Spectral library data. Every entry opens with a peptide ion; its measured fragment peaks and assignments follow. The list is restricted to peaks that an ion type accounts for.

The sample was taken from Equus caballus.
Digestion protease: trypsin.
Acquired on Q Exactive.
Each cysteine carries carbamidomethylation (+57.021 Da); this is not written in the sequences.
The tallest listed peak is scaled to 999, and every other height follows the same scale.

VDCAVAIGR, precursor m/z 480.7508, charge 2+
133.04 482 immonium C(cam)
158.09 240 y1-NH3
175.12 999 y1
187.11 135 a2
215.10 199 b2
232.14 203 y2
345.23 136 y3
416.26 470 y4
515.33 580 y5
586.37 433 y6
746.40 489 y7
861.42 341 y8
Posterior probability: 0.99